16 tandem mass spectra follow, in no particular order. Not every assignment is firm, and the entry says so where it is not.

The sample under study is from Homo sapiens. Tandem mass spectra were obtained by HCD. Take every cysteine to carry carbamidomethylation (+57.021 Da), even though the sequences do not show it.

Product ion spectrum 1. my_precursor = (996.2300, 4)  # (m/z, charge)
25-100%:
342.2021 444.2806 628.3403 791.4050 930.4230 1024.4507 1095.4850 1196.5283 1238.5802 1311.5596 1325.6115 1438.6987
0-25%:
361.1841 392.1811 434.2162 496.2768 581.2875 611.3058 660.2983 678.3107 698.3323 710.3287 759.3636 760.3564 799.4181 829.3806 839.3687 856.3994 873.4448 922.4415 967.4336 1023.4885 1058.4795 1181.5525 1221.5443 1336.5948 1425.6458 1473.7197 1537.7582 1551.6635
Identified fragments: 361.1841 y3+; 628.3403 y6+; 791.4050 y7+; 922.4415 y8+; 1023.4885 y9+; 1181.5525 y11+; 1238.5802 y12+; 1325.6115 y13+; 1438.6987 y14+; 1537.7582 y15+; 611.3058 y6-NH3+; 1221.5443 y12-NH3+; 342.2021 internal IDI; 392.1811 internal DLY
First choice: TYNSIM(ox)KCDIDIRKDLYANNVLSGGTTMYPGIADR (0.90)
Modifications: oxidation on M6; Elemental formula: C170H273N47O57S3; Matched intensity: 46%

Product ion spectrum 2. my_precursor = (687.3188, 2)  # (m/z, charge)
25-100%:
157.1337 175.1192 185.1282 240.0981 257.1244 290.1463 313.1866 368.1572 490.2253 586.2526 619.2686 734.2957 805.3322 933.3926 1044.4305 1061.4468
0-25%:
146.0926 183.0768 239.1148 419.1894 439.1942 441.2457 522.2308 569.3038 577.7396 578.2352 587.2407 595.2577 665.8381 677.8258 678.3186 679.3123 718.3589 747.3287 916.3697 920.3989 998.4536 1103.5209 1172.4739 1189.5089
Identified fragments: 175.1192 y1+; 290.1463 y2+; 419.1894 y3+; 490.2253 y4+; 619.2686 y5+; 734.2957 y6+; 805.3322 y7+; 933.3926 y8+; 1061.4468 y9+; 1189.5089 y10+; 595.2577 y10++; 185.1282 b2+; 313.1866 b3+; 441.2457 b4+; 569.3038 b5+; 916.3697 y8-NH3+; 1044.4305 y9-NH3+; 1172.4739 y10-NH3+; 586.2526 y10-H2O++; 157.1337 a2+; 678.3186 prec-H2O++; 257.1244 internal QQ
First choice: ALQQQADEAEDR (0.99)
Modifications: none; Elemental formula: C54H88N18O24; Matched intensity: 78%; Source protein: Tropomyosin alpha-4 chain (TPM4, P67936); Location: 16-27

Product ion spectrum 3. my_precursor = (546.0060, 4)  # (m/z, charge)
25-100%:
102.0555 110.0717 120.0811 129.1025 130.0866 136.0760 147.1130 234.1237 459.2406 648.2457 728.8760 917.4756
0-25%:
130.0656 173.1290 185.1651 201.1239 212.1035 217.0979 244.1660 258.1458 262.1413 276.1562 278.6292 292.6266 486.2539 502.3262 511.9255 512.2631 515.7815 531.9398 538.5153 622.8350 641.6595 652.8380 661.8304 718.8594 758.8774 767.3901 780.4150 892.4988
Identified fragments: 147.1130 y1+; 276.1562 y2+; 502.3262 y4+; 780.4150 y6+; 917.4756 y7+; 459.2406 y7++; 515.7815 y8++; 661.8304 y10++; 718.8594 y11++; 767.3901 y12++; 511.9255 y12+++; 648.2457 b5+; 129.1025 y1-H2O+; 130.0866 y1-NH3+; 258.1458 y2-H2O+; 758.8774 y12-NH3++; 212.1035 internal PN; 102.0555 E immonium; 110.0717 H immonium; 120.0811 F immonium; 136.0760 Y immonium; 512.2631 y12+++ 13C
First choice: M(ox)SHFEPNEYIHYDLLEK (0.99)
Modifications: oxidation on M1; Elemental formula: C99H141N23O31S; Matched intensity: 74%; Source protein: Aconitate hydratase, mitochondrial (ACO2, Q99798); Location: 34-50

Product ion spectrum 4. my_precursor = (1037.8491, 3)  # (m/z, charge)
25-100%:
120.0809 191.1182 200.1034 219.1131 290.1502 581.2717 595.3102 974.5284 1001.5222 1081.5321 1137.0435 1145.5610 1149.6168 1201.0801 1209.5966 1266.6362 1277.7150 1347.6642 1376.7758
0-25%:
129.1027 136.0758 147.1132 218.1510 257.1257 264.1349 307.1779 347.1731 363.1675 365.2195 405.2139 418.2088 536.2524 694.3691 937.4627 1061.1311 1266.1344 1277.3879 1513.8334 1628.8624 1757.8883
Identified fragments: 147.1132 y1+; 218.1510 y2+; 365.2195 y3+; 595.3102 y5+; 937.4627 y8+; 1149.6168 y10+; 1277.7150 y11+; 1376.7758 y12+; 1513.8334 y13+; 1628.8624 y14+; 1757.8883 y15+; 1001.5222 y17++; 1081.5321 y18++; 1145.5610 y19++; 1266.1344 y21++; 1347.6642 y22++; 219.1131 b2+; 290.1502 b3+; 418.2088 b4+; 581.2717 b5+; 1209.5966 b20++; 129.1027 y1-H2O+; 1137.0435 y19-NH3++; 1201.0801 b20-NH3++; 191.1182 a2+; 200.1034 internal AQ; 257.1257 internal QQ; 347.1731 internal FAQ; 363.1675 internal AQY; 405.2139 internal QYL; 120.0809 F immonium; 136.0758 Y immonium; 1266.6362 y21++ 13C
First choice: AFAQYLQQCPFEDHVKLVNEVTEFAK (0.99)
Modifications: only the fixed ones; Elemental formula: C142H211N35O42S; Matched intensity: 88%; Source protein: Albumin (ALB, P02768); Location: 50-75

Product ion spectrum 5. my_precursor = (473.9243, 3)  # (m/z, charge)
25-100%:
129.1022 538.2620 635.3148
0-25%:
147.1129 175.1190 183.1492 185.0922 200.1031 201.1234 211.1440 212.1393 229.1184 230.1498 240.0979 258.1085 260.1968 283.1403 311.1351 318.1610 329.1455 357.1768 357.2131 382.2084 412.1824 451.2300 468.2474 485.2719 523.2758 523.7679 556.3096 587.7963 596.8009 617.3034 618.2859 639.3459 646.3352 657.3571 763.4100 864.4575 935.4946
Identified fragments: 175.1190 y1+; 451.2300 y3+; 538.2620 y4+; 635.3148 y5+; 318.1610 y5++; 763.4100 y6+; 382.2084 y6++; 864.4575 y7+; 935.4946 y8+; 468.2474 y8++; 596.8009 y10++; 646.3352 y11++; 357.2131 b3+; 485.2719 b4+; 556.3096 b5+; 657.3571 b6+; 617.3034 y5-H2O+; 618.2859 y5-NH3+; 523.2758 y9-H2O++; 523.7679 y9-NH3++; 587.7963 y10-H2O++; 211.1440 b2-NH3+; 639.3459 b6-H2O+; 185.0922 internal PS; 200.1031 internal QA; 201.1234 internal VE-CO; 212.1393 internal TK-H2O; 229.1184 internal VE; 230.1498 internal TK; 240.0979 internal EQ-H2O; 258.1085 internal EQ; 311.1351 internal EQA-H2O; 329.1455 internal EQA; 357.1768 internal VEQ
First choice: KVEQATKPSFER (0.99)
Modifications: none; Elemental formula: C62H102N18O20; Matched intensity: 76%; Source protein: RNA binding motif protein, X-linked-like-1 (RBMXL1, Q96E39); Location: 80-91

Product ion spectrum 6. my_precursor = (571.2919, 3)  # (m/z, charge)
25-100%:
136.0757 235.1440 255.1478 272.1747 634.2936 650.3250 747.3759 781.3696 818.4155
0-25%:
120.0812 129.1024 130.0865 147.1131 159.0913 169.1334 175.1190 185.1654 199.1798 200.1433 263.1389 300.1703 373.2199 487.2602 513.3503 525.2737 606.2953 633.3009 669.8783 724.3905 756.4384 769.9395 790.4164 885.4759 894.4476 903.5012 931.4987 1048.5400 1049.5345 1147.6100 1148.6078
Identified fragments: 175.1190 y1+; 272.1747 y2+; 373.2199 y3+; 487.2602 y4+; 650.3250 y5+; 781.3696 y6+; 894.4476 y7+; 634.2936 b6+; 747.3759 b7+; 818.4155 b8+; 931.4987 b9+; 255.1478 y2-NH3+; 633.3009 y5-NH3+; 606.2953 a6+; 790.4164 a8+; 903.5012 a9+; 120.0812 F immonium; 136.0757 Y immonium
First choice: RGSFGELALMYNTPR (0.99)
Modifications: none; Elemental formula: C75H118N22O22S; Matched intensity: 59%

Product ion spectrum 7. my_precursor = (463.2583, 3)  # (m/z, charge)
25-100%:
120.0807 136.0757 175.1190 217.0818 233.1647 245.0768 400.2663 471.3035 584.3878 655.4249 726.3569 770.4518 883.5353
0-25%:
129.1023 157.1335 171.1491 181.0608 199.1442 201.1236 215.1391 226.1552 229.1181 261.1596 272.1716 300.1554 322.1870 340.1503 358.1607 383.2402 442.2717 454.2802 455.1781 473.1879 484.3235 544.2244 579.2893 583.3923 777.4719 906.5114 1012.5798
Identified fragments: 175.1190 y1+; 400.2663 y3+; 471.3035 y4+; 584.3878 y5+; 655.4249 y6+; 770.4518 y7+; 883.5353 y8+; 442.2717 y8++; 1012.5798 y9+; 261.1596 b2+; 383.2402 y3-NH3+; 454.2802 y4-NH3+; 233.1647 a2+; 201.1236 internal ID-CO; 217.0818 internal DE-CO; 226.1552 internal PK; 229.1181 internal ID; 245.0768 internal DE; 300.1554 internal LDA; 340.1503 internal IDE-H2O; 358.1607 internal IDE; 473.1879 internal DELD; 120.0807 F immonium
First choice: FIDELDAIAPKR (0.99)
Modifications: none; Elemental formula: C63H102N16O19; Matched intensity: 79%; Source protein: Transitional endoplasmic reticulum ATPase (VCP, P55072); Location: 302-313

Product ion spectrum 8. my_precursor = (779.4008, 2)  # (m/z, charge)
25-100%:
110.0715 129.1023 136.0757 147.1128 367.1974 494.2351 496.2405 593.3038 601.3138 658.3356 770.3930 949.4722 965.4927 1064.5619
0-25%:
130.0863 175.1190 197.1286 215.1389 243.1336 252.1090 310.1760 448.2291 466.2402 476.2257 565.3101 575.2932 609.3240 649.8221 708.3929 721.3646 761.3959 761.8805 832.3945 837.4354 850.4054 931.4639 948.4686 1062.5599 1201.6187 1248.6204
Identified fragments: 147.1128 y1+; 310.1760 y2+; 367.1974 y3+; 496.2405 y4+; 609.3240 y5+; 708.3929 y6+; 837.4354 y7+; 965.4927 y8+; 1064.5619 y9+; 1201.6187 y10+; 601.3138 y10++; 658.3356 y11++; 243.1336 b2+; 494.2351 b4+; 593.3038 b5+; 721.3646 b6+; 850.4054 b7+; 949.4722 b8+; 1062.5599 b9+; 1248.6204 b11+; 129.1023 y1-H2O+; 130.0863 y1-NH3+; 948.4686 y8-NH3+; 649.8221 y11-NH3++; 476.2257 b4-H2O+; 575.2932 b5-H2O+; 832.3945 b7-H2O+; 931.4639 b8-H2O+; 466.2402 b8-H2O++; 215.1389 a2+; 565.3101 a5+; 770.3930 prec-H2O++; 252.1090 internal NH; 110.0715 H immonium; 136.0757 Y immonium
First choice: ELNHVQEVLEGYK (0.99)
Modifications: none; Elemental formula: C69H108N18O23; Matched intensity: 93%

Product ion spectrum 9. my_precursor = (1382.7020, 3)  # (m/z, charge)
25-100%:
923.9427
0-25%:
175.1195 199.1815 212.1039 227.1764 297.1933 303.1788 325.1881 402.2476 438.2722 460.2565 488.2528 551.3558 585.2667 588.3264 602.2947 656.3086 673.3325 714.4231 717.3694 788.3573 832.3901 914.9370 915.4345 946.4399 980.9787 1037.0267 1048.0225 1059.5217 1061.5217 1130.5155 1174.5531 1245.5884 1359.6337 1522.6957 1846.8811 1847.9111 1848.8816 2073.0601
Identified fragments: 175.1195 y1+; 303.1788 y2+; 402.2476 y3+; 588.3264 y4+; 717.3694 y5+; 832.3901 y6+; 946.4399 y7+; 1059.5217 y8+; 1174.5531 y9+; 1245.5884 y10+; 980.9787 y17++; 227.1764 b2+; 915.4345 y16-H2O++; 199.1815 a2+; 212.1039 internal PGG; 325.1881 internal IPGG; 488.2528 internal PGGIY
First choice: LLLM(ox)ATLAGALASSSKEENRIIPGGIYDADLNDEWVQR (0.90)
Modifications: oxidation on M4; Elemental formula: C181H293N49O60S; Matched intensity: 27%; Source protein: Cystatin-S (CST4, P01036); Location: 9-46

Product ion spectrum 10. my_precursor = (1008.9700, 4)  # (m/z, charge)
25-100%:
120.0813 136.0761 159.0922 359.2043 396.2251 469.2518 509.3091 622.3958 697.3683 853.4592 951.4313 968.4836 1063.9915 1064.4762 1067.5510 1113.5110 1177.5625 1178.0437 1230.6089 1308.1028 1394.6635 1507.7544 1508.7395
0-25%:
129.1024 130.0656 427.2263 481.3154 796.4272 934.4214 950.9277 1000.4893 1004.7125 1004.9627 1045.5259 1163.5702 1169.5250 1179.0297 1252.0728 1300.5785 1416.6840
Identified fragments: 469.2518 y4+; 697.3683 y6+; 796.4272 y7+; 853.4592 y8+; 427.2263 y8++; 968.4836 y9+; 1067.5510 y10+; 1230.6089 y11+; 1416.6840 y12+; 1252.0728 y21++; 951.4313 b17++; 1064.4762 b19++; 1178.0437 b21++; 129.1024 y1-H2O+; 1179.0297 y20-H2O++; 1169.5250 b21-NH3++; 120.0813 F immonium; 136.0761 Y immonium; 159.0922 W immonium
First choice: SRTPEVTCVVVDVSQEDPEVQFNWYVDGVEVHNAK as its M+1 isotope (0.65); or SRTPEVTCVVVDVSQEDPEVQFN(deam)WYVDGVEVHNAK (0.10); or SRTPEVTCVVVDVSQEDPEVQ(deam)FNWYVDGVEVHNAK (0.10)
Source protein: Immunoglobulin heavy constant gamma 4 (IGHG4, P01861); Location: 134-168

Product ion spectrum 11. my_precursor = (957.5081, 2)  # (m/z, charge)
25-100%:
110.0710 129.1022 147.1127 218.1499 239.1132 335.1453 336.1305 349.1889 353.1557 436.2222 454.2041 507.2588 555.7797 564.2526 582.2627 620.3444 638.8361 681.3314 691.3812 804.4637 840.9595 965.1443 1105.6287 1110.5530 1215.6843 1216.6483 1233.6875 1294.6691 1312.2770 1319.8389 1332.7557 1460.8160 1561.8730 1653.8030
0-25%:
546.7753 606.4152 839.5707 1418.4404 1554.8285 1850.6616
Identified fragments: 147.1127 y1+; 218.1499 y2+; 349.1889 y3+; 436.2222 y4+; 507.2588 y5+; 620.3444 y6+; 691.3812 y7+; 804.4637 y8+; 1105.6287 y11+; 1233.6875 y12+; 1332.7557 y13+; 1460.8160 y14+; 1561.8730 y15+; 353.1557 b3+; 454.2041 b4+; 582.2627 b5+; 681.3314 b6+; 1110.5530 b10+; 555.7797 b10++; 1294.6691 b12+; 129.1022 y1-H2O+; 1215.6843 y12-H2O+; 840.9595 y16-H2O++; 335.1453 b3-H2O+; 336.1305 b3-NH3+; 564.2526 b5-H2O+; 546.7753 b10-H2O++; 638.8361 b12-H2O++; 239.1132 internal HT; 110.0710 H immonium
First choice: TNHTQVQSTLLALASMAK (0.99)
Modifications: none; Elemental formula: C81H140N24O27S; Matched intensity: 84%; Source protein: Calponin-1 (CNN1, P51911); Location: 115-132

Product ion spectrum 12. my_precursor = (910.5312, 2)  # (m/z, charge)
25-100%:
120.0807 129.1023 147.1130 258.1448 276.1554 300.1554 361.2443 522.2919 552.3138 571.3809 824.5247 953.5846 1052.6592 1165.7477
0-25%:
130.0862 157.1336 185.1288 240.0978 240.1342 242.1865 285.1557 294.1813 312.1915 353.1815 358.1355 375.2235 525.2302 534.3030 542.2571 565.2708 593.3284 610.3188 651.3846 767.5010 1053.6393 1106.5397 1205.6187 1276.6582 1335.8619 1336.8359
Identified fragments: 147.1130 y1+; 361.2443 y3+; 571.3809 y5+; 767.5010 y7+; 824.5247 y8+; 185.1288 b2+; 300.1554 b3+; 542.2571 b6+; 129.1023 y1-H2O+; 130.0862 y1-NH3+; 242.1865 y2-H2O+; 353.1815 b4-H2O+; 525.2302 b6-NH3+; 157.1336 a2+; 285.1557 internal NGI; 294.1813 internal PVP; 312.1915 internal PIT; 358.1355 internal DANG
First choice: ALDANGIIVEGPVPITIK (0.99)
Modifications: none; Elemental formula: C83H142N20O25; Matched intensity: 51%; Source protein: Cadherin-17 (CDH17, Q12864); Location: 98-115

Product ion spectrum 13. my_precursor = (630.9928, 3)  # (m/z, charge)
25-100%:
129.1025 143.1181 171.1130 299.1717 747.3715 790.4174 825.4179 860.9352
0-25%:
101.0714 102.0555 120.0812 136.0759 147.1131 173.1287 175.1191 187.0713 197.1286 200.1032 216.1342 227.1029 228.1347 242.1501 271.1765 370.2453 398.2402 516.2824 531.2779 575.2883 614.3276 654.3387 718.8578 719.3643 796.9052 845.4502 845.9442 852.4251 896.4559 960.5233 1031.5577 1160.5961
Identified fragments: 175.1191 y1+; 575.2883 y5+; 790.4174 y7+; 960.5233 y9+; 1031.5577 y10+; 516.2824 y10++; 1160.5961 y11+; 654.3387 y12++; 718.8578 y13++; 747.3715 y14++; 796.9052 y15++; 825.4179 y16++; 860.9352 y17++; 896.4559 y18++; 171.1130 b2+; 242.1501 b3+; 299.1717 b4+; 398.2402 b5+; 852.4251 y17-NH3++; 143.1181 a2+; 271.1765 a4+; 370.2453 a5+; 187.0713 internal GE; 200.1032 internal AAG; 216.1342 internal SK; 228.1347 internal AGV; 101.0714 Q immonium; 102.0555 E immonium; 120.0812 F immonium; 719.3643 y13++ 13C
First choice: VAAGVGEFEAGISKNGQTR (0.99)
Modifications: none; Elemental formula: C80H131N25O28; Matched intensity: 82%

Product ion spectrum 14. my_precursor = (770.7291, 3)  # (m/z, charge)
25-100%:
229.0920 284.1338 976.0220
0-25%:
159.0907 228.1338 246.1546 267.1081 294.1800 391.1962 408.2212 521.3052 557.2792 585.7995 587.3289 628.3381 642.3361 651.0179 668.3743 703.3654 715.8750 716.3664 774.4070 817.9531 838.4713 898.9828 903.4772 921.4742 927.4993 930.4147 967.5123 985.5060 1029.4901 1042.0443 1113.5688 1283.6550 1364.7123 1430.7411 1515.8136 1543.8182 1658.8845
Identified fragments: 294.1800 y2+; 408.2212 y3+; 521.3052 y4+; 668.3743 y5+; 838.4713 y7+; 1364.7123 y12+; 898.9828 y15++; 927.4993 y16++; 976.0220 y17++; 229.0920 b3+; 391.1962 y3-NH3+; 967.5123 y17-NH3++; 228.1338 internal LN; 587.3289 internal PGYLR
First choice: GGNMPGYLRPETAQGIFLNFK (0.99)
Modifications: none; Elemental formula: C105H160N28O29S; Matched intensity: 55%; Source protein: Glycine--tRNA ligase (GARS1, P41250); Location: 289-309

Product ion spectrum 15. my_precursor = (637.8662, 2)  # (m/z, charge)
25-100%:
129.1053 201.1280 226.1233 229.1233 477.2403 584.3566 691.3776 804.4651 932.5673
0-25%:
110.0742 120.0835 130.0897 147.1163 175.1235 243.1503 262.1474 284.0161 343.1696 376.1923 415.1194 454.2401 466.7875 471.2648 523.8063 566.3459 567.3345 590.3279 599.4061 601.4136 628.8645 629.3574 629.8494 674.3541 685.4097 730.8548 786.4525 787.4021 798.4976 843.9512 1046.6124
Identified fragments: 798.4976 b7+; 628.8645 prec-H2O++; 629.3574 prec-NH3++
First choice: KVN(deam)KITITNDK (0.55)

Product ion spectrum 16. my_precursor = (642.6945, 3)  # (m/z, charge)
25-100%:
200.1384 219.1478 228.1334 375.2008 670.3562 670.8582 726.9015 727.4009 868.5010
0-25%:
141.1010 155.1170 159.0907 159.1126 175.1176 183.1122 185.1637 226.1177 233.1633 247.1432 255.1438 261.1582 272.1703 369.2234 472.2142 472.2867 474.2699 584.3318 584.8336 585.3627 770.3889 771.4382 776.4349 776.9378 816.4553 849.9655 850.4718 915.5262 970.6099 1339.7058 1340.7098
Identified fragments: 175.1176 y1+; 272.1703 y2+; 472.2867 y4+; 585.3627 y5+; 868.5010 y7+; 584.3318 y10++; 1339.7058 y12+; 670.3562 y12++; 726.9015 y13++; 776.4349 y14++; 849.9655 y15++; 228.1334 b2+; 375.2008 b3+; 474.2699 b4+; 255.1438 y2-NH3+; 200.1384 a2+; 219.1478 internal FV-CO; 233.1633 internal IF-CO; 247.1432 internal FV; 261.1582 internal IF; 159.0907 W immonium; 670.8582 y12++ 13C; 727.4009 y13++ 13C; 776.9378 y14++ 13C; 850.4718 y15++ 13C; 1340.7098 y12+ 13C
First choice: NIFVIGN(deam)GNKPWISLPR (0.95)
Modifications: deamidation on N7; Elemental formula: C90H140N24O23; Matched intensity: 83%